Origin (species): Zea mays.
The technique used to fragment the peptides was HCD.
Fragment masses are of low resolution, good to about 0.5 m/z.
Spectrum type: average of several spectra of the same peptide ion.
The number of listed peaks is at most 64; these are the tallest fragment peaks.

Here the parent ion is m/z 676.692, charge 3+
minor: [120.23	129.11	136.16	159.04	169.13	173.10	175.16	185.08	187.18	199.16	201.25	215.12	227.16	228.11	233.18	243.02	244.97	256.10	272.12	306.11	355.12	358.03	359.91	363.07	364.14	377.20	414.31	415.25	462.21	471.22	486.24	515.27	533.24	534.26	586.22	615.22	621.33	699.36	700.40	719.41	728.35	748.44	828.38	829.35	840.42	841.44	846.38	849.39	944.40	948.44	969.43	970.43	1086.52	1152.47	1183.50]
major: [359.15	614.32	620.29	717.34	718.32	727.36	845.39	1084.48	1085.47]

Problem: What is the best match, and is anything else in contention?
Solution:
* KAEGEVILEDVQPSAVSTR, 99%

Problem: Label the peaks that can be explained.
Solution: 175.16 is y1 +R | 363.07 is y3 +ST | 462.21 is y4 +V | 533.24 is y5 +A | 620.29 is y6 +S | 717.34 is y7 +P | 359.15 is y7^2 | 845.39 is y8 +Q | 944.40 is y9 +V | 614.32 is b6 | 727.36 is b7 +I | 840.42 is b8 +L | 969.43 is b9 +E | 1084.48 is b10 +D | 1183.50 is b11 +V | 828.38 is y8-NH3 | 534.26 is y5 M+1 | 615.22 is b6 M+1 | 621.33 is y6 M+1 | 718.32 is y7 M+1 | 728.35 is b7 M+1 | 829.35 is y8-NH3 M+1 | 846.38 is y8 M+1 | 970.43 is b9 M+1 | 1085.47 is b10 M+1

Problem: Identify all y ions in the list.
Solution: y1, y3, y4, y5, y6, y7, y8 and y9.

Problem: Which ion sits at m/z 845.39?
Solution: m/z 845.39 = y8; the last 8 residues (QPSAVSTR), charge 1+.

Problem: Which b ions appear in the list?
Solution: b6, b7, b8, b9, b10 and b11.